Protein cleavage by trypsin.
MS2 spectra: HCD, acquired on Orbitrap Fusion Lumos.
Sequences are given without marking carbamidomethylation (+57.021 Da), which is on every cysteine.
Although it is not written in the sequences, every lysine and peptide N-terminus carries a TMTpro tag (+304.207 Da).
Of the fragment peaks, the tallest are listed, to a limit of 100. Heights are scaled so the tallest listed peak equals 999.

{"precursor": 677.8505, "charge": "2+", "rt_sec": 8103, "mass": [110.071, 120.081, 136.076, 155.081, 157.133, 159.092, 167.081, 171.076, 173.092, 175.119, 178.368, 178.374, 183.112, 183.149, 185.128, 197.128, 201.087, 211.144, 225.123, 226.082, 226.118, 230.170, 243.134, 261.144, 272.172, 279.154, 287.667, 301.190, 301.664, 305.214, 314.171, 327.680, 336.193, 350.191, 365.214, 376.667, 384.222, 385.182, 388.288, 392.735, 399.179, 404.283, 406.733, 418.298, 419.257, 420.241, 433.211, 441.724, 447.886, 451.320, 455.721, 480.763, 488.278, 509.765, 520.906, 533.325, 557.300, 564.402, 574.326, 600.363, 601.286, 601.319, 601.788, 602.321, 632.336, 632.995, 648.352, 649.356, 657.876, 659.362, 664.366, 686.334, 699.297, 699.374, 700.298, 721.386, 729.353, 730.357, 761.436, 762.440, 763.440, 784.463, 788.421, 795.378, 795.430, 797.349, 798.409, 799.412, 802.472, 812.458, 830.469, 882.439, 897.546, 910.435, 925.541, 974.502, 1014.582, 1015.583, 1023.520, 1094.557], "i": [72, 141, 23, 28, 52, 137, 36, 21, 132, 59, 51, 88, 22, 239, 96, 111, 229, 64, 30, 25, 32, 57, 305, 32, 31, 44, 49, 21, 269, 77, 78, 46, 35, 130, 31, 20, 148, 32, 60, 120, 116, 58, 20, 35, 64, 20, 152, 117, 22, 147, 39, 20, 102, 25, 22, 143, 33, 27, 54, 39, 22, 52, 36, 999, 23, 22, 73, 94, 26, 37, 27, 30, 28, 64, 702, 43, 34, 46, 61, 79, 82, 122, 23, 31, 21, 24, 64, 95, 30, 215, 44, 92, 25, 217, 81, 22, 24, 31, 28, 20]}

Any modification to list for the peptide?
Yes, list phosphorylation on S2.

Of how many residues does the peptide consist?
A total of 9 residues.

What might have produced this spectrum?
#1 NS(+79.97)NPIIAEL, confident

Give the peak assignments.
ion	m/z
b(3)-H3PO4	602.321
b(3)	700.298
y(2)-H2O	243.134
b(5)	910.435
b(5)-H3PO4	812.458
b(2)-H3PO4	488.278
a(5)	882.439
b(6)-H3PO4	925.541
y(3)-H2O	314.171
tag ion	305.214
b(4)-H3PO4	699.374
b(1)	419.257
y(2)	261.144
b(6)	1023.520
b(4)	797.349
b(7)	1094.557

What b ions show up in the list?
b1, b3, b4, b5, b6 and b7.

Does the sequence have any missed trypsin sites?
Count: 0.

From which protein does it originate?
Phosphatase and actin regulator 4 (Phactr4, Q501J7), residues 263 to 271.

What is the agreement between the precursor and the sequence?
m/z calculated: 677.8506. Resulting error: -0.1 ppm.